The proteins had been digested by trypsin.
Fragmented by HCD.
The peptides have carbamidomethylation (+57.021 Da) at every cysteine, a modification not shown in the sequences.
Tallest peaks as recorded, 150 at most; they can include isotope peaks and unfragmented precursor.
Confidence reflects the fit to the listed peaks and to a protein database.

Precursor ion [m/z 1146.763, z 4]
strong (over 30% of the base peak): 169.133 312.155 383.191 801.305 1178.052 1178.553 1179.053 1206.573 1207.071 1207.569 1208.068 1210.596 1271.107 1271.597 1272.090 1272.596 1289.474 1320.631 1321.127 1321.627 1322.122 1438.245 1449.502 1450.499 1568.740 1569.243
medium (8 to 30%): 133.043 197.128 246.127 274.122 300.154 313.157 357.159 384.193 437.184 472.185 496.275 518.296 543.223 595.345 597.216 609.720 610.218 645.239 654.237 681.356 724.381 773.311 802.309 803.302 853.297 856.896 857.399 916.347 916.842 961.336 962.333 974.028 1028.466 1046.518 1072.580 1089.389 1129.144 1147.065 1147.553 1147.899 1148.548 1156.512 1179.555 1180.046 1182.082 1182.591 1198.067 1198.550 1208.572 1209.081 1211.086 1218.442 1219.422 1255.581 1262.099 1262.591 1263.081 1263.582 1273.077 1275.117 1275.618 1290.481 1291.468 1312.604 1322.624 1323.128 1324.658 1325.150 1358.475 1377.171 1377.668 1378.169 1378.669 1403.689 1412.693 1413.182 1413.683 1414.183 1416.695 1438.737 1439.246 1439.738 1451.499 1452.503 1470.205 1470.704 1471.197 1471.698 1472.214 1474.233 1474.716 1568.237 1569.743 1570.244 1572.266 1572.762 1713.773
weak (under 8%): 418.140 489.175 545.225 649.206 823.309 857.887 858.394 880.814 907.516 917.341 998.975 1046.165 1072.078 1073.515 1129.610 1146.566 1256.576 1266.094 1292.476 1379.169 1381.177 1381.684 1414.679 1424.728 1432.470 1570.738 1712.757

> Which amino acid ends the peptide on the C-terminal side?
K, that is, lysine.

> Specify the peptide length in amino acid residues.
Its length is 38 residues.

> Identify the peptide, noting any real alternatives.
CIYCGFCQEACPVDAIVEGPNFEFSTETHEELLYNKEK
Conf.: 99%

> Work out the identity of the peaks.
1207.071 [y_20^2 M+1], 312.155 [PVD internal], 1207.569 [y_20^2 M+2], 1321.627 [y_22^2 M+2], 1321.127 [y_22^2 M+1], 1206.573 [y_20^2], 1449.502 [b_11], 1178.553 [y_19^2 M+1], 383.191 [PVDA internal], 1320.631 [y_22^2], 1322.122 [y_22^2 M+3], 1208.068 [y_20^2 M+3], 1450.499 [b_11 M+1], 1289.474 [b_10], 1569.243 [y_27^2 M+2], 1271.107 [y_21^2], 801.305 [b_6], 1179.053 [y_19^2 M+2], 1568.740 [y_27^2 M+1], 1178.052 [y_19^2], 1377.668 [y_23^2 M+1], 1179.555 [y_19^2 M+3], 1451.499 [b_11 M+2], 1471.197 [y_25^2 M+2], 1378.169 [y_23^2 M+2], 133.043 [a_1], 1470.704 [y_25^2 M+1], 472.185 [CPVD internal], 1290.481 [b_10 M+1], 1377.171 [y_23^2], 246.127 [a_2], 1262.591 [y_21-H2O^2 M+1], 1569.743 [y_27^2 M+3], 496.275 [PVDAI internal], 1218.442 [b_9], 437.184 [b_3], 961.336 [b_7], 274.122 [b_2], 1089.389 [b_8], 1263.081 [y_21-H2O^2 M+2], 1471.698 [y_25^2 M+3], 1412.693 [y_24^2], 1378.669 [y_23^2 M+3], 1568.237 [y_27^2], 384.193 [PVDA internal M+1], 1198.067 [y_20-NH3^2], 681.356 [y_5], 1263.582 [y_21-H2O^2 M+3], 1262.099 [y_21-H2O^2], 1470.205 [y_25^2], 597.216 [b_4], 773.311 [a_6], 1452.503 [b_11 M+3], 802.309 [b_6 M+1], 313.157 [PVD internal M+1], 357.159 [CPV internal], 962.333 [b_7 M+1], 595.345 [PVDAIV internal], 518.296 [y_4], 300.154 [DAI internal], 654.237 [b_5], 1403.689 [y_11], 1432.470 [b_11-NH3], 998.975 [y_16^2], 418.140 [CQE internal], 489.175 [CQEA internal], 907.516 [y_7]